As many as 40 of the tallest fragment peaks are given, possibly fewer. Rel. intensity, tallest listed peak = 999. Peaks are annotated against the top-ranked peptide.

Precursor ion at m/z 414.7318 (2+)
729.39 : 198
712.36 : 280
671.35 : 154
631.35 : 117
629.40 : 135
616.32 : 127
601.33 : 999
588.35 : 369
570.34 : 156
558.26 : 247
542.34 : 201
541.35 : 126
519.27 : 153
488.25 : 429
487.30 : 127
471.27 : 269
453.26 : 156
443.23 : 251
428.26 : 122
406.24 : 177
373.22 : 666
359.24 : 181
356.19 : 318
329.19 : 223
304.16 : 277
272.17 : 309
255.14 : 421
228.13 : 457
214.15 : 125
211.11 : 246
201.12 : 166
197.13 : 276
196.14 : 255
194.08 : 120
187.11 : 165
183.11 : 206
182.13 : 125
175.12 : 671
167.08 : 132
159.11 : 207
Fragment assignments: 175.12: y1 +R; 272.17: y2 +P; 373.22: y3 +T; 488.25: y4 +D; 601.33: y5 +I; 729.39: y6 +Q; 228.13: b2 +VQ; 255.14: y2-NH3; 356.19: y3-NH3; 712.36: y6-NH3; 211.11: b2-NH3
Ranked matches: {"VQIDTPR": "firm, 99%"}
Elemental formula: C35H61N11O12
Calculated mass: 827.4501 Da
Precursor error: -1.3 ppm
Backbone bonds with an ion: 6 of 6
Protein's organism: Ruegeria pomeroyi
Measured neutral mass: 827.449 Da

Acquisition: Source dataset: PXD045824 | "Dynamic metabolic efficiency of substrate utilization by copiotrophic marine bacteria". Species in the dataset: Alteromonas macleodii and Ruegeria pomeroyi DSS-3. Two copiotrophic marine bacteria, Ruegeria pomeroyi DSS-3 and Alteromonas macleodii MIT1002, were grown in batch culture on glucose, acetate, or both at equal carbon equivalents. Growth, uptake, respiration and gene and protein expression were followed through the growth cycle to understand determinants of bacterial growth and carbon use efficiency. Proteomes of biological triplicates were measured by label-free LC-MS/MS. Conditions of this sample: strain: DSS-3; material: cells; medium: acetate. The proteins underwent trypsin digestion. Tandem mass spectra were obtained on Orbitrap Fusion.